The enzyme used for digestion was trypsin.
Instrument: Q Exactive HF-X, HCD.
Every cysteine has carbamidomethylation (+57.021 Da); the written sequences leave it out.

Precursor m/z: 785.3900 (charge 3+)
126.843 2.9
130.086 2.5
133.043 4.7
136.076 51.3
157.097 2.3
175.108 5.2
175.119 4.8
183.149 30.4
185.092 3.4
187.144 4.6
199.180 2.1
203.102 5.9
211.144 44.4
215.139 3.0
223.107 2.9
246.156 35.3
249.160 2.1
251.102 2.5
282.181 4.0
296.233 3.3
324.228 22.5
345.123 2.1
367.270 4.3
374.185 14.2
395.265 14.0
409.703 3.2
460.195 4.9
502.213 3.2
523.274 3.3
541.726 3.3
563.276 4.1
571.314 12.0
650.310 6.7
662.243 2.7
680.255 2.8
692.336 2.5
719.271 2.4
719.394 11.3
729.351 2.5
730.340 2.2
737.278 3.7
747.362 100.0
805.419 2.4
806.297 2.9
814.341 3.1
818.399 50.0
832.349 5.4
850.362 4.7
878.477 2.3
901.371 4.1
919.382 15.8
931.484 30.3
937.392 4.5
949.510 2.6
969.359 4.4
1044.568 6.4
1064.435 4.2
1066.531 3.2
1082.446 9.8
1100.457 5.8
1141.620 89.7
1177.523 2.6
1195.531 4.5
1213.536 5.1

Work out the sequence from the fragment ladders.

Charge 3+ and m/z 785.3900 put the neutral mass of the precursor at 2353.148 Da.

y ladder, starting at 19.018 for water plus a proton, read from the C-terminus:
y1 175.119: +156.101 = R
y2 246.156: +71.037 = A
y? 563.276: +317.120 = a gap that may be M + W (this step gives no order)
y? 650.310: +87.034 = S
y? 747.362: +97.052 = P
y? 818.399: +71.037 = A
y? 931.484: +113.085 = L/I
y? 1044.568: +113.084 = L/I
y? 1141.620: +97.052 = P
Difference between MH+ and the last y ion: 1212.54 = a gap, left open

Reading the b ions from the N-terminus, with a proton (1.007) as the start:
b2 203.102: +202.095 = a gap that may be A + M, or T + T (this step gives no order)
b? 680.255: +477.153 = a gap, left open
b? 737.278: +57.023 = G
b? 850.362: +113.084 = L/I
b? 937.392: +87.030 = S
b? 1100.457: +163.065 = Y
b? 1213.536: +113.079 = L/I

Reading, N- to C-terminus: {202.095}{477.153}GLSYLPLLAPS{317.120}AR (unresolved stretches are given as masses). Each L may be isoleucine.

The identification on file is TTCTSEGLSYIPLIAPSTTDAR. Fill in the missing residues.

- TT: calculated 202.095, observed 202.095
- C(+57.02)TSE: calculated 477.153, observed 477.153
- TTD: calculated 317.122, observed 317.120
Total: 2353.147 Da calculated, 2353.148 Da from the precursor.

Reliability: firm
Peaks accounted for:
- y_1, 175.119
- y_2, 246.156
- y_5, 563.276
- y_6, 650.310
- y_7, 747.362
- y_7++, 374.185
- y_8, 818.399
- y_8++, 409.703
- y_9, 931.484
- y_10, 1044.568
- y_11, 1141.620
- y_11++, 571.314
- b_2, 203.102
- b_6, 680.255
- b_7, 737.278
- b_8, 850.362
- b_9, 937.392
- b_10, 1100.457
- b_11, 1213.536
- y_4-NH3++, 223.107
- y_7-H2O, 729.351
- y_7-NH3, 730.340
- b_2-H2O, 185.092
- b_3-H2O, 345.123
- b_6-H2O, 662.243
- b_7-H2O, 719.271
- b_8-H2O, 832.349
- b_9-H2O, 919.382
- b_10-H2O, 1082.446
- b_11-H2O, 1195.531
- a_2, 175.108
- int IP-CO, 183.149
- int IP, 211.144
- int SY, 251.102
- int IAP, 282.181
- int IPL, 324.228
- int PLIA, 395.265
- int PSTTD, 502.213
- C(cam) immonium, 133.043
- Y immonium, 136.076